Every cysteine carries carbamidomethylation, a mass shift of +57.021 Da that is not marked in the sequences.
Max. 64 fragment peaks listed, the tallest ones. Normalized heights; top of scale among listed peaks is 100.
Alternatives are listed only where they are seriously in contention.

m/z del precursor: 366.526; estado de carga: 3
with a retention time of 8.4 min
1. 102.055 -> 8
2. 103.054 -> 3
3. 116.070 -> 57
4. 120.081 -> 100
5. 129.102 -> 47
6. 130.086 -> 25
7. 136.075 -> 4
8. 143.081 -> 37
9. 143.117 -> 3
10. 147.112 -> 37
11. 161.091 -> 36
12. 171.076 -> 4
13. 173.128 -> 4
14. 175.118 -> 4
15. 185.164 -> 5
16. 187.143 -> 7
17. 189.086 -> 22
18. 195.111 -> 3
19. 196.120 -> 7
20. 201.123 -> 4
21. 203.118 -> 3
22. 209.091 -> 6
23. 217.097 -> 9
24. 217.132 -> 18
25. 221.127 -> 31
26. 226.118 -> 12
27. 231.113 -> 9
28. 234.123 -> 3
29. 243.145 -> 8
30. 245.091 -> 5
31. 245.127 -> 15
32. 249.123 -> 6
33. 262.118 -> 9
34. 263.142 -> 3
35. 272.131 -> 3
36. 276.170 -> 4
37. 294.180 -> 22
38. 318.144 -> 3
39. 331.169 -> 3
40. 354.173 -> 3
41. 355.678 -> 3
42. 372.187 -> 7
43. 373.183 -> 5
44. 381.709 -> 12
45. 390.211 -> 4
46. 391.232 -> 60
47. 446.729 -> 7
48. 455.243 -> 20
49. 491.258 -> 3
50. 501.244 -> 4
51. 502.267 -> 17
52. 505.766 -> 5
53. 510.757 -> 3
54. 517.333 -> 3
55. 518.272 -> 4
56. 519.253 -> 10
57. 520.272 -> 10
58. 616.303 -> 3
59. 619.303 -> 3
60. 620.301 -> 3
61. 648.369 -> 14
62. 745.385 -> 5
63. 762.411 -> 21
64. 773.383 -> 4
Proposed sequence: STFNKEPFK - 0.99
Calculated monoisotopic mass: 1096.5553 Da; Bond coverage: 8 of 8; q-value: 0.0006; From protein: Heat shock 70 kDa protein, mitochondrial (mhsp70, Q8I0H7); Species: Dictyostelium discoideum; Stretches of unproven order: none
Assigned peaks: 147.112 = y1 | 294.180 = y2 | 391.232 = y3 | 196.120 = y3++ | 520.272 = y4 | 648.369 = y5 | 762.411 = y6 | 381.709 = y6++ | 455.243 = y7++ | 505.766 = y8++ | 189.086 = b2 | 354.173 = b6++ | 129.102 = y1-H2O | 130.086 = y1-NH3 | 276.170 = y2-H2O | 502.267 = y4-H2O | 745.385 = y6-NH3 | 446.729 = y7-NH3++ | 171.076 = b2-H2O | 318.144 = b3-H2O | 161.091 = a2 | 217.132 = PF-CO internal | 221.127 = TF-CO internal | 231.113 = TF-H2O internal | 234.123 = FN-CO internal | 243.145 = NK internal | 245.127 = PF internal | 249.123 = TF internal | 262.118 = FN internal | 372.187 = NKE internal | 390.211 = FNK internal | 491.258 = TFNK internal | 519.253 = FNKE internal | 102.055 = imm. E | 120.081 = imm. F

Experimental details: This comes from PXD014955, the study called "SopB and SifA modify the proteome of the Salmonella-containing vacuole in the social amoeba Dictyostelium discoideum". Species in the dataset: Dictyostelium discoideum and Salmonella enterica subsp. enterica serovar Typhimurium str. 14028S. Recorded for this sample: fraction: gel slice 4. Proteins were cut into peptides with trypsin. The fragmentation method was HCD, and the measurements were made on Q Exactive.